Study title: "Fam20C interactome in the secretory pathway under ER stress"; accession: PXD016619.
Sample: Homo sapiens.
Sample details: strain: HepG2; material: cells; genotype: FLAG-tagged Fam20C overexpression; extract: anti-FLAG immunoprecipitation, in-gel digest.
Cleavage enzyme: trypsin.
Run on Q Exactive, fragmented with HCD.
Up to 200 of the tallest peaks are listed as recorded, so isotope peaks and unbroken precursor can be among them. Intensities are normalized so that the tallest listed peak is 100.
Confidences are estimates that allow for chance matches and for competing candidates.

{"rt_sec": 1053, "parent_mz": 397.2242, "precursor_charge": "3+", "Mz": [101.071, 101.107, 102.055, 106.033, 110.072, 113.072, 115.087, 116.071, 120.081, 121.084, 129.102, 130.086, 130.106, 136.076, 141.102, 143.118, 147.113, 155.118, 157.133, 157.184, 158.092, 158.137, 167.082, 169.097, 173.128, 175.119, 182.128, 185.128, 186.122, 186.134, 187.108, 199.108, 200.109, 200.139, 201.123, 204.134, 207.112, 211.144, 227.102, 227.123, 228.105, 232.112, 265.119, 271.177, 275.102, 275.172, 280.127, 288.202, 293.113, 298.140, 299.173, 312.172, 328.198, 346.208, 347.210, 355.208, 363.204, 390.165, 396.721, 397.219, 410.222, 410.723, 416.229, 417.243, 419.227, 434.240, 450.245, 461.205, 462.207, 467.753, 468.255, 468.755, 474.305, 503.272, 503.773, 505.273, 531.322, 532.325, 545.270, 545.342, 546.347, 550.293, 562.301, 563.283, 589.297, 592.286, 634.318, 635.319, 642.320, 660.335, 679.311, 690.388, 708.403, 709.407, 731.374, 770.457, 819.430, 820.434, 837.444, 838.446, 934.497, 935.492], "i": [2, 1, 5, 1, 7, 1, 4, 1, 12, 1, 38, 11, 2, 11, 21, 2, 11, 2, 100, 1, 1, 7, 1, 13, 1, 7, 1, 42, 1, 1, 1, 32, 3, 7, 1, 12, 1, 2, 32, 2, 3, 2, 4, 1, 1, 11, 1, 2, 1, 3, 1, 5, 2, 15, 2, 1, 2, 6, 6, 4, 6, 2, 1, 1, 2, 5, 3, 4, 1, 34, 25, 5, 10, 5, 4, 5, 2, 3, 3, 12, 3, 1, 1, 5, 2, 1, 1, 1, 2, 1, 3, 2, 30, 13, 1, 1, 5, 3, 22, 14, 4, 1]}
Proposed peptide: ALAPEYAKAAGK
Estimated confidence: high, 99%
Alternative assignments: none found
PTMs: none | Share of listed intensity explained: 85% | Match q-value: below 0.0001 | Taxon: Homo sapiens | Neutral mass: 1188.651 Da | Order taken from the database: A1-L2
Fragment annotation: 147.113 y1+; 204.134 y2+; 275.172 y3+; 346.208 y4+; 474.305 y5+; 545.342 y6+; 708.403 y7+; 837.444 y8+; 419.227 y8++; 934.497 y9+; 467.753 y9++; 312.172 y9+++; 503.272 y10++; 185.128 b2+; 129.102 y1-H2O+; 130.086 y1-NH3+; 186.122 y2-H2O+; 187.108 y2-NH3+; 328.198 y4-H2O+; 819.430 y8-H2O+; 410.222 y8-H2O++; 157.133 a2+; 141.102 AP-CO internal; 169.097 AP internal; 199.108 PE-CO internal; 200.139 AK internal; 227.102 PE internal; 265.119 EY-CO internal; 271.177 AKA internal; 275.102 EY-H2O internal; 280.127 APE-H2O internal; 293.113 EY internal; 298.140 APE internal; 363.204 YAK internal; 390.165 PEY internal; 434.240 YAKA internal; 461.205 APEY internal; 589.297 PEYAK internal; 660.335 PEYAKA internal; 101.107 imm K; 102.055 imm E; 136.076 imm Y; 130.106 y1-H2O+ isotope; 158.137 a2+ isotope; 186.134 b2+ isotope; 200.109 PE-CO internal isotope; 228.105 PE internal isotope; 347.210 y4+ isotope; 410.723 y8-H2O++ isotope; 462.207 APEY internal isotope; 468.255 y9++ isotope; 468.755 y9++ 2nd isotope; 503.773 y10++ isotope; 546.347 y6+ isotope; 709.407 y7+ isotope; 820.434 y8-H2O+ isotope; 838.446 y8+ isotope